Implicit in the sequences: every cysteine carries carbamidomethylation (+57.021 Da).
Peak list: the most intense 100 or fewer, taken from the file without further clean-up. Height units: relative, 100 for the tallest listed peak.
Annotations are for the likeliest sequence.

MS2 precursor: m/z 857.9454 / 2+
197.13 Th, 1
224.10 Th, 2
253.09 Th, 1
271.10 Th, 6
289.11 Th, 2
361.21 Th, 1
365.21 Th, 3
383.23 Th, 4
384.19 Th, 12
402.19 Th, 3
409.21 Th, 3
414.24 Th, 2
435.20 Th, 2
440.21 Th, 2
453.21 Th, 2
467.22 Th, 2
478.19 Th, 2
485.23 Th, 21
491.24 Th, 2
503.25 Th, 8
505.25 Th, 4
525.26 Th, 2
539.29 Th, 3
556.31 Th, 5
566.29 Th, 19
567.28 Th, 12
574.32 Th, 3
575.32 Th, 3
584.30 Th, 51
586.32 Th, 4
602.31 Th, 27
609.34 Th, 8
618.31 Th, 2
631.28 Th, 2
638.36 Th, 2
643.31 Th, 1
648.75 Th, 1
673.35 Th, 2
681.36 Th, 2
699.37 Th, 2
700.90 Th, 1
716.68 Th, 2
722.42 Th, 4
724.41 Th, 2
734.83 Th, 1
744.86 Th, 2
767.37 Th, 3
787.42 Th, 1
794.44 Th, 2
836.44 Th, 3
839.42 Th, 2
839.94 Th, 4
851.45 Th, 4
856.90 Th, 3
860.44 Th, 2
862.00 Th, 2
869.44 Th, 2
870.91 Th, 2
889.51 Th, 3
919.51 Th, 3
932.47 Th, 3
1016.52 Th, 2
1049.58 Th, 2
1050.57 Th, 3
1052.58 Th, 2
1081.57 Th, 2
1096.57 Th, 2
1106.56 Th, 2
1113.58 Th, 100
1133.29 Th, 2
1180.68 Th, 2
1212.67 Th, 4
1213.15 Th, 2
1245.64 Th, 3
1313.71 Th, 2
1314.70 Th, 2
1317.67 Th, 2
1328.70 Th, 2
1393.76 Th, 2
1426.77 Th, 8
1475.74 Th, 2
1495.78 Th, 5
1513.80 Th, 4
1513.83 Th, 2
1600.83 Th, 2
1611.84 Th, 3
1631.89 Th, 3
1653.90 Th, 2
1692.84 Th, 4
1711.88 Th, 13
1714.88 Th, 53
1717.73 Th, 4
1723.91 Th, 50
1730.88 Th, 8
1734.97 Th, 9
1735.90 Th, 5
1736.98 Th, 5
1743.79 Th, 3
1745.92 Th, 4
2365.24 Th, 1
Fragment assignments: y3 = 409.21; y5 = 609.34; y6 = 722.42; y8 = 1016.52; y9 = 1113.58; y11 = 1313.71; y12 = 1426.77; y13 = 1513.80; y14 = 1600.83; b3 = 289.11; b4 = 402.19; b5 = 503.25; b6 = 602.31; b7 = 699.37; b10 = 1106.56; y9-CH4SO = 1049.58; y13-H2O = 1495.78; b3-H2O = 271.10; b4-H2O = 384.19; b5-H2O = 485.23; b6-H2O = 584.30; b7-H2O = 681.36; a6 = 574.32; precursor = 1714.88; int PM(ox)FL = 505.25
Potential peptides:
1. NSSLTVPM(ox)FLSLFSR (confidence 99%)
Mods: oxidation on M8
Molecular formula: C77H123N19O23S
Calculated monoisotopic mass: 1713.8760 Da
Error: +0.1 ppm
Explained intensity: 55%
Backbone bonds with an ion: 10 of 14
Source protein: Myb-binding protein 1A (Mybbp1a, Q7TPV4)
Position in protein: 985-999

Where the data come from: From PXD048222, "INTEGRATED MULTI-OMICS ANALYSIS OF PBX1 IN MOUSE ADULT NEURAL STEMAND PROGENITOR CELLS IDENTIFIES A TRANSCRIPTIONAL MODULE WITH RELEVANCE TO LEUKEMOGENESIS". The sample under study is from Mus musculus. Cleaved with trypsin. Recorded on timsTOF Pro 2. Peaks come from MaxQuant's processed lists, in which most multiply charged fragments are given as 1+.